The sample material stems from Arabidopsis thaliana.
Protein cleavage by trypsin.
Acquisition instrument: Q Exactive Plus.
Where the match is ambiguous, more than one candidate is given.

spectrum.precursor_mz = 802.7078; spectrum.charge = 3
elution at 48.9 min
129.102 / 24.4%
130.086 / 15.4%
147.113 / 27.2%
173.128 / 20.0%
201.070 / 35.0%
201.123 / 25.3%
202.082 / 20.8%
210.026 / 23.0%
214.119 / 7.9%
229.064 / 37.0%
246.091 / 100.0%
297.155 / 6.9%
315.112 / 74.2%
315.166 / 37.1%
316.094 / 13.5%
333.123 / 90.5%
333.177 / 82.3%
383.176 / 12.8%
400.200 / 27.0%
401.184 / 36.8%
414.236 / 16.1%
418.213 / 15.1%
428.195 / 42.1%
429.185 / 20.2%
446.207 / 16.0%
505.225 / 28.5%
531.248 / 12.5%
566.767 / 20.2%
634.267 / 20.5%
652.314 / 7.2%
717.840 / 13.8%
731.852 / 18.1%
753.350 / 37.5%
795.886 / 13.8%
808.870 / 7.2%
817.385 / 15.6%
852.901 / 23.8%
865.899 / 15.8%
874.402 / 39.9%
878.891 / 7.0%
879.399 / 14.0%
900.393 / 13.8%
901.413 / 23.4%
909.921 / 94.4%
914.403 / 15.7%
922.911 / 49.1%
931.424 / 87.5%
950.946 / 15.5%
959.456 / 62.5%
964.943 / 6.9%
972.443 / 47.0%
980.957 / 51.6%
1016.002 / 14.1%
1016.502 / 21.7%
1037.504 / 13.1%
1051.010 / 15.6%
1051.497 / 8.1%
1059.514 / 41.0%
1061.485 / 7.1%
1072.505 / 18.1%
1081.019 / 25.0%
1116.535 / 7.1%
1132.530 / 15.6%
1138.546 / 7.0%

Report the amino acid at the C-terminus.
K, that is, lysine.

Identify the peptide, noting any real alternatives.
MNSLVNNQAMK(carb)AARAEEGDGEK (0.90)

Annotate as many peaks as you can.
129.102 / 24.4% y1-H2O+
130.086 / 15.4% y1-NH3+
147.113 / 27.2% y1+
173.128 / 20.0% internal-SL-CO
201.070 / 35.0% n/a
201.123 / 25.3% internal-SL
202.082 / 20.8% internal-NS
210.026 / 23.0% n/a
214.119 / 7.9% internal-VN
229.064 / 37.0% b2-NH3+
246.091 / 100.0% b2+
297.155 / 6.9% n/a
315.112 / 74.2% b3-H2O+
315.166 / 37.1% y3-H2O+
316.094 / 13.5% b3-NH3+
333.123 / 90.5% b3+
333.177 / 82.3% y3+
383.176 / 12.8% n/a
400.200 / 27.0% n/a
401.184 / 36.8% n/a
414.236 / 16.1% internal-NSLV
418.213 / 15.1% a4+
428.195 / 42.1% b4-H2O+
429.185 / 20.2% b4-NH3+
446.207 / 16.0% b4+
505.225 / 28.5% y5+
531.248 / 12.5% y10++
566.767 / 20.2% y11++
634.267 / 20.5% y6+
652.314 / 7.2% y12++
717.840 / 13.8% y13++
731.852 / 18.1% n/a
753.350 / 37.5% y14++
795.886 / 13.8% n/a
808.870 / 7.2% y15-NH3++
817.385 / 15.6% y15++
852.901 / 23.8% n/a
865.899 / 15.8% y16-NH3++
874.402 / 39.9% y16++
878.891 / 7.0% n/a
879.399 / 14.0% n/a
900.393 / 13.8% n/a
901.413 / 23.4% b8+
909.921 / 94.4% n/a
914.403 / 15.7% n/a
922.911 / 49.1% y17-NH3++
931.424 / 87.5% y17++
950.946 / 15.5% n/a
959.456 / 62.5% n/a
964.943 / 6.9% n/a
972.443 / 47.0% n/a
980.957 / 51.6% y18++
1016.002 / 14.1% n/a
1016.502 / 21.7% n/a
1037.504 / 13.1% y19++
1051.010 / 15.6% n/a
1051.497 / 8.1% n/a
1059.514 / 41.0% n/a
1061.485 / 7.1% y10+
1072.505 / 18.1% y20-NH3++
1081.019 / 25.0% y20++
1116.535 / 7.1% n/a
1132.530 / 15.6% y11+
1138.546 / 7.0% n/a

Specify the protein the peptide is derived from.
Auxin-responsive protein IAA12 (IAA12, Q38830), residues 81 to 102; number of other genes with the same peptide: 3.

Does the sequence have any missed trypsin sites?
1, namely after R14.

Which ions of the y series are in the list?
y1, y3, y5, y6, y10, y11, y12, y13, y14, y15, y16, y17, y18, y19 and y20.